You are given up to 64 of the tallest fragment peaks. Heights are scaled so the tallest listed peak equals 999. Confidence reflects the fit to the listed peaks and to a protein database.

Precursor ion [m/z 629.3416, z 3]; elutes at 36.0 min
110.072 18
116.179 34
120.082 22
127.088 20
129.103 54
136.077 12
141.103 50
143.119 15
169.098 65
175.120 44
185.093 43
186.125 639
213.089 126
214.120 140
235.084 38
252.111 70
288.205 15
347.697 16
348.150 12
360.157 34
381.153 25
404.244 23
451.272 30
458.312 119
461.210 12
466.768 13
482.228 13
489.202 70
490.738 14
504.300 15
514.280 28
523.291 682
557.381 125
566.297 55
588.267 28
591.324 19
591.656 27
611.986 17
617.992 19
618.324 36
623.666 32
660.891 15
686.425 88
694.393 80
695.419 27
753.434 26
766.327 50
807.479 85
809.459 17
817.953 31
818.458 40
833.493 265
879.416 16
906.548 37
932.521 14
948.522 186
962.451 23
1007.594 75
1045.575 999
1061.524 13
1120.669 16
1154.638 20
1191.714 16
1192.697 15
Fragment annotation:
y1 +R	175.120
y3 +IY	451.272
y4 +D	566.297
y5 +K	694.393
y5++	347.697
y6 +L	807.479
y6++	404.244
y7 +V	906.548
y8 +T	1007.594
y8++	504.300
y9 +L	1120.669
y10 +A	1191.714
y12++ +WQ	753.434
y13++ +E	817.953
y14+++ +H	591.324
b2 +NH	252.111
b3 +E	381.153
b5++ +WQ	348.150
b6 +A	766.327
b7 +L	879.416
b8++ +T	490.738
b2-NH3	235.084
b8-H2O	962.451
b8-NH3++	482.228
b9-H2O	1061.524
prec-NH3+++	623.666
Imm-H	110.072
Imm-Y	136.077
y14+++ M+1	591.656
y13++ M+1	818.458
Candidate: NHEWQALTVLKDIYR
Assignment confidence: 99%
Modifications: none
Chemical formula: C86H132N24O24
Error: +9.7 ppm
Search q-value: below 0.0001
From protein: Ribonuclease G (C3Y92_07700, A0A4P6I5T2)
Position in protein: 426-440
Precursor neutral mass: 1885.003 Da
Likely also present: NVPDFEVGLLR (2+, m/z 629.85): b2 214.120, y2 288.205, y4 458.312, y5 557.381, y6 686.425, y7 833.493, y8 948.522, y9 1045.575

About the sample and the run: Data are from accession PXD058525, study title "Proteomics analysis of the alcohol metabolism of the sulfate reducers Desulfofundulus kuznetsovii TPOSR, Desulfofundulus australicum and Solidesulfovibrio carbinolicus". Experimental condition: material: cells; genotype: wild type; treatment: electron donor: methanol; dose: 20 mM; medium: sulfate basal medium with cobalt and vitamin B12; time: mid-exponential phase. The protein sample was treated with trypsin for digestion. MS/MS on Orbitrap Exploris 480, fragmentation by HCD.